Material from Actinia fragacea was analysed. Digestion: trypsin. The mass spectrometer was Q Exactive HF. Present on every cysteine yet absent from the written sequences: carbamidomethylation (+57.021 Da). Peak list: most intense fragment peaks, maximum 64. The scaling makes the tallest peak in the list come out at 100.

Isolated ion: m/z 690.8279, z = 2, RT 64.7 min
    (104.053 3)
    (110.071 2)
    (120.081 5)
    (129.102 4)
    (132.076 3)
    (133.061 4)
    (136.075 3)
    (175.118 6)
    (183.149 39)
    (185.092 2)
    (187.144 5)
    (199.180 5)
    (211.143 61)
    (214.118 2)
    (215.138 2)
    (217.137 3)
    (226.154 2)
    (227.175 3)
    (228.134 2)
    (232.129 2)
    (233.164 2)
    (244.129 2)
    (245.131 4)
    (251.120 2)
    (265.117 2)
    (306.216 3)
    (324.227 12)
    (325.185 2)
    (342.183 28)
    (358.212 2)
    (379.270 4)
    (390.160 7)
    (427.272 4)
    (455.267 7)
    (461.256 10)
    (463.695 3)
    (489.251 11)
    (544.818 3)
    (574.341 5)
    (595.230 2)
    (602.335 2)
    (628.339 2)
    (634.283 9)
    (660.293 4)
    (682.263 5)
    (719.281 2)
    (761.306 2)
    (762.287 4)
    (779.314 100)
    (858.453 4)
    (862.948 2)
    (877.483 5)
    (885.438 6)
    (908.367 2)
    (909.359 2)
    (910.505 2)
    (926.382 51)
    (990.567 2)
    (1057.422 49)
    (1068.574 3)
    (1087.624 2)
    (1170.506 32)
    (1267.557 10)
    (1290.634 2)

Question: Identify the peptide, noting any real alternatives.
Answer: IPLMFPSMCER (99%)

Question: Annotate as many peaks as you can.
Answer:
175.118,y1 +R
595.230,y4 +MCE
682.263,y5 +S
779.314,y6 +P
390.160,y6++
926.382,y7 +F
463.695,y7++
1057.422,y8 +M
1170.506,y9 +L
1267.557,y10 +P
634.283,y10++
211.143,b2 +IP
324.227,b3 +L
455.267,b4 +M
602.335,b5 +F
761.306,y6-H2O
762.287,y6-NH3
908.367,y7-H2O
909.359,y7-NH3
306.216,b3-H2O
183.149,a2
427.272,a4
574.341,a5
185.092,PS internal
217.137,LM-CO internal
245.131,LM internal
342.183,PLM internal
489.251,PLMF internal
104.053,imm. M
120.081,imm. F